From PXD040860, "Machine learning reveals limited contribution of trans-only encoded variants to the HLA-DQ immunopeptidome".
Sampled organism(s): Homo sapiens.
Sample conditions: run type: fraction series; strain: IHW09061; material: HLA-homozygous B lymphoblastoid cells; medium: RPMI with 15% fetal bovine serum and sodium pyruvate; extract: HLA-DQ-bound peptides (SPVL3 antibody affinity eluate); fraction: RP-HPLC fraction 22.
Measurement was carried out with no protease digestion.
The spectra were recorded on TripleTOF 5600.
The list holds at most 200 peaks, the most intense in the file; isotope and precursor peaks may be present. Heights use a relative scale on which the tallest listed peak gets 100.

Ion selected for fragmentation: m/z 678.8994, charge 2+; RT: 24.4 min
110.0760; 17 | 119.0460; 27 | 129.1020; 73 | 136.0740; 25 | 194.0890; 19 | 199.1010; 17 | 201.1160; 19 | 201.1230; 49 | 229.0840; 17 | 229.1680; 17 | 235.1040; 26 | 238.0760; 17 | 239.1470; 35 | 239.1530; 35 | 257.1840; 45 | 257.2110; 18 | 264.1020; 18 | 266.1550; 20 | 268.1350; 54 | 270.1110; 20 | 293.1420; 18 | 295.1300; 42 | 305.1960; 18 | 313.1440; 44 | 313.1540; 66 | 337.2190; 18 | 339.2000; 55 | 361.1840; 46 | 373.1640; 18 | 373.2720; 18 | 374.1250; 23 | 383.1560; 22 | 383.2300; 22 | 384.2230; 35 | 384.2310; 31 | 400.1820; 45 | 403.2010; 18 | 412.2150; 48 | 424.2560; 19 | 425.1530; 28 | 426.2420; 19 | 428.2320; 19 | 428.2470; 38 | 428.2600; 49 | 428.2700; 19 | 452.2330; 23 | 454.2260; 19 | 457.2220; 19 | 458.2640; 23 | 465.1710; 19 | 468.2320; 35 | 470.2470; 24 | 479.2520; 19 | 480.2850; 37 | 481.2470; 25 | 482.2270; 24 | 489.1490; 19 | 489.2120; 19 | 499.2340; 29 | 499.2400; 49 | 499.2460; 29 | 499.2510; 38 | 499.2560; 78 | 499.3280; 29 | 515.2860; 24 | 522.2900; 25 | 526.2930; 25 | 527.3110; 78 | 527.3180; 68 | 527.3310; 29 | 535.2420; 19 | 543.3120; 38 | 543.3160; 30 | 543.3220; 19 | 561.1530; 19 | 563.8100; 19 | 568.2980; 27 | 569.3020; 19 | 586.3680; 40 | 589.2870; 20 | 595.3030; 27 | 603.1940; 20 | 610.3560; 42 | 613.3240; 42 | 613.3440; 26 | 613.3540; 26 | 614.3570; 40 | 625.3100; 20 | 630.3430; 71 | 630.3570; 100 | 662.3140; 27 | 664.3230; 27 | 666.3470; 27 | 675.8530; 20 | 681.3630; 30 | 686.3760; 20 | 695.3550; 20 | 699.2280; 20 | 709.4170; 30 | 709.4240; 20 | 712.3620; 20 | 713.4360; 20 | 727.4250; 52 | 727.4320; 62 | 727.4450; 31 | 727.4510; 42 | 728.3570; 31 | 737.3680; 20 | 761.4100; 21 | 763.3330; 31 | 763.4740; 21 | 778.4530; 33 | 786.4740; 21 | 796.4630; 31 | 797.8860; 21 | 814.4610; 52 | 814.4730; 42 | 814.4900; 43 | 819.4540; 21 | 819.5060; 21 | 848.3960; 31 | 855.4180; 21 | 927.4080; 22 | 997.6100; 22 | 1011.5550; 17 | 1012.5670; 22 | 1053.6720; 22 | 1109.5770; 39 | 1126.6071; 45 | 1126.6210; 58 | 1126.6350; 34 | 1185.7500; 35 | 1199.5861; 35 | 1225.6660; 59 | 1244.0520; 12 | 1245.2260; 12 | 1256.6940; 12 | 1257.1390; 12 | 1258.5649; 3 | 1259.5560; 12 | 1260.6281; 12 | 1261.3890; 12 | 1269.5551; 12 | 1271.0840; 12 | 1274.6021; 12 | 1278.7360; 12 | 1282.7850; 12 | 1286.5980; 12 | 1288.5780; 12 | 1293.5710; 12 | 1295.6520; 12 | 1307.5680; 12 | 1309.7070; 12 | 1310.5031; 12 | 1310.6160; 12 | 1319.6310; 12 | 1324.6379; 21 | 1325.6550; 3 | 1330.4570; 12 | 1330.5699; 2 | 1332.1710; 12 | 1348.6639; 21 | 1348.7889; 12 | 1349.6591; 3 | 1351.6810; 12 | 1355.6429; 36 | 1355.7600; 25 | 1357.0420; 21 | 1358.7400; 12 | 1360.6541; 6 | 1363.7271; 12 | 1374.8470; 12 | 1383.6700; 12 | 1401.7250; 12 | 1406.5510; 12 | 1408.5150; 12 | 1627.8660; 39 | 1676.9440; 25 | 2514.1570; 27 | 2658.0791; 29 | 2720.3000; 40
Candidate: DIKAVSISPTNVI - 99%
PTMs: none; Elemental formula: C60H105N15O20; Precursor error: +13.4 ppm; Cleavages seen: 8 of 12; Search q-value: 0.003; Species: Homo sapiens; Stretches of unproven order: D1-A4, P9-T10
Fragment matches: 630.34 y6 | 527.32 b5 | 313.15 int. PTN | 727.43 b7 | 1225.67 b12 | 339.20 b3-H2O | 814.46 b8 | 201.12 a2 | 412.22 int. PTNV | 1126.61 b11 | 400.18 int. SPTN | 613.32 y6-NH3 | 614.36 b6 | 1109.58 b11-NH3 | 428.25 b4 | 543.31 y5 | 796.46 b8-H2O | 709.42 b7-H2O | 499.33 a5 | 613.34 b12++ | 526.29 y5-NH3 | 1012.57 b10 | 786.47 a8 | 563.81 b11++